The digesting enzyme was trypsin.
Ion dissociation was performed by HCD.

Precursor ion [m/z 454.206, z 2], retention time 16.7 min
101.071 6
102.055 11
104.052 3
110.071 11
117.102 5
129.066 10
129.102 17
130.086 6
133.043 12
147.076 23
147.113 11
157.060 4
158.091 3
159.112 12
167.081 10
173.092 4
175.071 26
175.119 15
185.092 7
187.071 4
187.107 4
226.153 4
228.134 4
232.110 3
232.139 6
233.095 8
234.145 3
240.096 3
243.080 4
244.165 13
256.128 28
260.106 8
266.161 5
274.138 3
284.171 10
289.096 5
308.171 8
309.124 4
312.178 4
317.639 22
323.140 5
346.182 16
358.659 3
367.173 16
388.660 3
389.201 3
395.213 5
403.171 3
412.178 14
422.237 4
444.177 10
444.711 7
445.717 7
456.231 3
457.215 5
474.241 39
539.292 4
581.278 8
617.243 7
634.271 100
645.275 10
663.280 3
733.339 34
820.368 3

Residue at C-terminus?
Arginine [R].

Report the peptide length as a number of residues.
Residues: 8.

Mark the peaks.
* 101.071 = imm. Q
* 133.043 = imm. C(cam)
* 147.076 = a2
* 157.060 = b2-H2O
* 158.091 = y1-NH3
* 159.112 = int SV-CO
* 175.071 = b2
* 175.119 = y1
* 187.107 = int SV
* 232.110 = int VC[Carbamidomethyl]-CO
* 232.139 = y2
* 256.128 = b3-H2O
* 260.106 = int VC[Carbamidomethyl]
* 274.138 = b3
* 289.096 = int C[Carbamidomethyl]Q
* 309.124 = y5-NH3(2+)
* 317.639 = y5(2+)
* 346.182 = y3
* 358.659 = y6-NH3(2+)
* 367.173 = y6(2+)
* 456.231 = y4-H2O
* 457.215 = y4-NH3
* 474.241 = y4
* 617.243 = y5-NH3
* 634.271 = y5
* 733.339 = y6
* 820.368 = y7

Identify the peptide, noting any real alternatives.
SSVC[Carbamidomethyl]QNGR 99%

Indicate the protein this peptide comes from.
Sortilin (SORT1, Q99523), residues 648 to 655.

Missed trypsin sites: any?
None.

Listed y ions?
y1, y2, y3, y4, y5, y6 and y7.

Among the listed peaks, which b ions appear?
b2 and b3.